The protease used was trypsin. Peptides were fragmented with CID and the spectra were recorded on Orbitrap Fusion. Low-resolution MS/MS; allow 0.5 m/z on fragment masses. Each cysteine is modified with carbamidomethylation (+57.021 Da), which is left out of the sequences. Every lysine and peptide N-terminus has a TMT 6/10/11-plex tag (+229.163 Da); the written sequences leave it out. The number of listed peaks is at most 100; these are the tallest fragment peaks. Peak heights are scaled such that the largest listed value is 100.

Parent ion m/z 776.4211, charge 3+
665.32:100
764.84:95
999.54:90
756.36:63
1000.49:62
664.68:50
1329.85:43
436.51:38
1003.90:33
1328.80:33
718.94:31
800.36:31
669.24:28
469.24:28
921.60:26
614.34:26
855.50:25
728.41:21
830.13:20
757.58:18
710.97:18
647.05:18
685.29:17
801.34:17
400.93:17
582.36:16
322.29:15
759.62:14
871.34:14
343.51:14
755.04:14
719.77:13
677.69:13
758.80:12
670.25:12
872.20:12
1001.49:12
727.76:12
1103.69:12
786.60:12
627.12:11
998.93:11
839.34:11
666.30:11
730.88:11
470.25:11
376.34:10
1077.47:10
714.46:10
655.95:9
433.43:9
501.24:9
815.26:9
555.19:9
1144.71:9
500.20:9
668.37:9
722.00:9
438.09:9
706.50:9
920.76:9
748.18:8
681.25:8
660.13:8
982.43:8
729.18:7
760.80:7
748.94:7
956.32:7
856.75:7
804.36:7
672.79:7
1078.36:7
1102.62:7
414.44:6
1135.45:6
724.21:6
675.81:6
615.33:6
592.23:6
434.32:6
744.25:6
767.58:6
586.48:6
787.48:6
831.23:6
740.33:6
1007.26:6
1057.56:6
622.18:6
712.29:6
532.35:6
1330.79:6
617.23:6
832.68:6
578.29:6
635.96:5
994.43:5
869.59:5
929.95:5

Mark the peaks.
ion	m/z
y2	322.29
b2	414.44
b7++	436.51
y3	469.24
y3 M+1	470.25
b3	501.24
y4	582.36
b4	614.34
b4 M+1	615.33
b11++	635.96
y12++	665.32
y5	669.24
y5 M+1	670.25
b5	685.29
y6	756.36
y14++	764.84
b14++	786.60
b6	800.36
b6 M+1	801.34
b15++	830.13
y7	855.50
b7	871.34
b17++	929.95
b8-NH3	982.43
b8	999.54
b8 M+1	1000.49
b18++	1003.90
y9	1057.56
y10	1144.71
y12	1328.80

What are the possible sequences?
ALSLADAQPSSTTVSSLFFR, probability 99%

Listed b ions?
b2, b3, b4, b5, b6, b7, b8, b11, b14, b15, b17 and b18.